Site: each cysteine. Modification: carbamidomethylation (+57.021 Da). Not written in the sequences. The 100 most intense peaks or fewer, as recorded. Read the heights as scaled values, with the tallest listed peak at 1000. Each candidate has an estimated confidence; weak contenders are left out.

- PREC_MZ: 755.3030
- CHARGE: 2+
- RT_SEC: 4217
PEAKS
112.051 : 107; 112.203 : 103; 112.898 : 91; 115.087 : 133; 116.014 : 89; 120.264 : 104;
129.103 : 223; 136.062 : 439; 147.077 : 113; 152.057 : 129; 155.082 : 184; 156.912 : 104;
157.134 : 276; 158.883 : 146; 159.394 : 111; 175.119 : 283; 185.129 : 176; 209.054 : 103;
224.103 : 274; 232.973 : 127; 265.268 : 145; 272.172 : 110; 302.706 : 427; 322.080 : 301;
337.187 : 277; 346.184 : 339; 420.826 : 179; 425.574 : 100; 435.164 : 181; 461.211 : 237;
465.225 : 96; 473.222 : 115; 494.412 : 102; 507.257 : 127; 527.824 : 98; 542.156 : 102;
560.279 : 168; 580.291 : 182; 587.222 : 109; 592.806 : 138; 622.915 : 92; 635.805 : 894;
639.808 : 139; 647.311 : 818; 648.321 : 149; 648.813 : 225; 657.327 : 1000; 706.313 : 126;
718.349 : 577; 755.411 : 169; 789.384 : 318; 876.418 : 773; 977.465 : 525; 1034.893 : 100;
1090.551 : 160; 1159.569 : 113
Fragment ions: 155.08 -> b2-H3PO4 | 175.12 -> y1 | 322.08 -> b3-H3PO4 | 346.18 -> y3 | 435.16 -> b4-H3PO4 | 461.21 -> y4 | 560.28 -> y5 | 580.29 -> y12-H3PO4^2 | 647.31 -> y6 | 706.31 -> p-H3PO4^2 | 718.35 -> y7 | 789.38 -> y8 | 876.42 -> y9 | 977.47 -> y10 | 1090.55 -> y11 | 1159.57 -> y12-H3PO4
Best candidate: T[Phospho]AS[Phospho]LTSAASVDGNR
Confidence in the match: very strong
Calculated monoisotopic mass: 1508.5909 Da; Precursor mass error: +0.3 ppm; Source protein: Protein NDRG2 (NDRG2, Q9UN36); Taxon: Homo sapiens; Neutral mass: 1508.591 Da; Order not fixed by the main ion series: T1-S3, G12-N13

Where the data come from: Sample source (organism): Homo sapiens. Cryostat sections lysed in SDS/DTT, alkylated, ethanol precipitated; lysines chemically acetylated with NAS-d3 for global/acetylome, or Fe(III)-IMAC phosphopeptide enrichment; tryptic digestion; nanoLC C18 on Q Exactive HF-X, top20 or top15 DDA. Conditions of this sample: material: brain tissue, hippocampal formation; clinical group: Alzheimer's disease (Braak stage III-IV); extract: Fe(III)-IMAC phosphopeptide enrichment. Cleaved with trypsin. Dissociation method: HCD.